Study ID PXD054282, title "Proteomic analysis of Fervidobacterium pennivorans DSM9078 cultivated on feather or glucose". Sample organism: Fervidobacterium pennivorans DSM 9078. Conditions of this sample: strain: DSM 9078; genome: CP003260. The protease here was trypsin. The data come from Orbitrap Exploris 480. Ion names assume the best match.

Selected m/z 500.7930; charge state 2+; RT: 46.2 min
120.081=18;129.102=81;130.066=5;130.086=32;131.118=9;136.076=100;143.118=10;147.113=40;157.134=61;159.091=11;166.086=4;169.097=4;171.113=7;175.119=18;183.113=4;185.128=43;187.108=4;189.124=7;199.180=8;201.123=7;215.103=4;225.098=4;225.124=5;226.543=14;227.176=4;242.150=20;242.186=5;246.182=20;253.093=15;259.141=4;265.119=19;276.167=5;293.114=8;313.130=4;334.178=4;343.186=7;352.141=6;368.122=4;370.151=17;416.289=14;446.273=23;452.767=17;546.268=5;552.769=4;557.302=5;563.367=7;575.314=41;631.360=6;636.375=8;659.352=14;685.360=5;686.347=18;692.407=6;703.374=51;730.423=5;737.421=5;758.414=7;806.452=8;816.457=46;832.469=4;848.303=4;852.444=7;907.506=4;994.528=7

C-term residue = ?
That is arginine (R).

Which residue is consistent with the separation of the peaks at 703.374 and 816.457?
The two peaks differ by 113.083; this matches leucine or isoleucine (L/I), residue mass 113.084.

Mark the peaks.
157.134 (a2); 175.119 (y1); 185.128 (b2); 259.141 (y2-NH3); 276.167 (y2); 343.186 (y6-H2O++); 446.273 (y4); 557.302 (y5-H2O); 575.314 (y5); 685.360 (y6-H2O); 686.347 (y6-NH3); 703.374 (y6); 816.457 (y7)

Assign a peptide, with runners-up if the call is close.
{"ALLQEGLTR": "99%"}

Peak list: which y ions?
y1, y2, y4, y5, y6 and y7.

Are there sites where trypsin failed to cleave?
None were missed.

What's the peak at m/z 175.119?
The signal at m/z 175.119 is annotated y1: the last residue (R), charge 1+.

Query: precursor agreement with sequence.
Taking 500.7929 as the calculated m/z, the error equals +0.2 ppm.